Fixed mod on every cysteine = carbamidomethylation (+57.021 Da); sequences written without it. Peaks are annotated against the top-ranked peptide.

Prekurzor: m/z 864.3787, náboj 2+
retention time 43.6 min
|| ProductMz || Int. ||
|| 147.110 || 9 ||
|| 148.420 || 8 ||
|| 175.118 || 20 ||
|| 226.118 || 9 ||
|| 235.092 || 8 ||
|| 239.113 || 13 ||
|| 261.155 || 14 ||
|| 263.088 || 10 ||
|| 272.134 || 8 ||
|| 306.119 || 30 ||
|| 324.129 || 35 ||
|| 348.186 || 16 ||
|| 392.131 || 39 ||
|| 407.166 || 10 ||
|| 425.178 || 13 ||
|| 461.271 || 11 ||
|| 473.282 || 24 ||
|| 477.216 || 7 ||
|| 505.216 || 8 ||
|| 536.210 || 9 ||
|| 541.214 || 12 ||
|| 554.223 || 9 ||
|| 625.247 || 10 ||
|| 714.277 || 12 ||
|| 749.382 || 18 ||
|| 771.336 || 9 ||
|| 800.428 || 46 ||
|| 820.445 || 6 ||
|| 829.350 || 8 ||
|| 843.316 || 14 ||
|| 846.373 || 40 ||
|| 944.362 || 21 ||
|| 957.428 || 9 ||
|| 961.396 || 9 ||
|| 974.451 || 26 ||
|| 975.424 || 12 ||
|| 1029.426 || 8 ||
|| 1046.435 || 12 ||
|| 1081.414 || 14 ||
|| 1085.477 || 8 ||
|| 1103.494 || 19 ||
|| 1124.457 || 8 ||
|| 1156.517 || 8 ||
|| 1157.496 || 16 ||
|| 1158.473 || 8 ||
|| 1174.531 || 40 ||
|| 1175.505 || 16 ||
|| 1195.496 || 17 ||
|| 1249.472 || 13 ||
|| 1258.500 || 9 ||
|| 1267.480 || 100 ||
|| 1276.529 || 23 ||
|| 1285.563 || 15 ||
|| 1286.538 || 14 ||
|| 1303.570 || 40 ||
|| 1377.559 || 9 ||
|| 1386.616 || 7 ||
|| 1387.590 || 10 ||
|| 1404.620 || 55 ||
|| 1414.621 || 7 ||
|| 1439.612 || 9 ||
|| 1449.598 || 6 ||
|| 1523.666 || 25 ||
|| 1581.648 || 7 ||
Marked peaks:
  147.110 y1
  261.155 y2
  348.186 y3
  461.271 y4
  1103.494 y10
  1174.531 y11
  1303.570 y12
  1404.620 y13
  771.336 y14²⁺
  324.129 b3
  425.178 b4
  554.223 b5
  625.247 b6
  1267.480 b12
  1581.648 b15
  1085.477 y10-H2O
  1156.517 y11-H2O
  1157.496 y11-NH3
  1285.563 y12-H2O
  1286.538 y12-NH3
  1386.616 y13-H2O
  1387.590 y13-NH3
  1523.666 y14-H2O
  306.119 b3-H2O
  407.166 b4-H2O
  536.210 b5-H2O
  1249.472 b12-H2O
  1449.598 b14-H2O
  239.113 internal-HT
First choice: GEHTEAEGGVYDISNK, carrying a sodium ion in place of a proton (+21.982 Da) at an undetermined site, strong
From protein: arginine kinase (g.35283, A0A1B6EIN3)

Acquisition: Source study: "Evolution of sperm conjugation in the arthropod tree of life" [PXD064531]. Conditions of this sample: organism: Cuerna striata; material: spermatostyles (pooled from several males); extract: SDS-PAGE gel slice, in-gel tryptic digest; fraction: gel slice 4. The digesting enzyme was trypsin. Acquisition instrument: Orbitrap Fusion Lumos.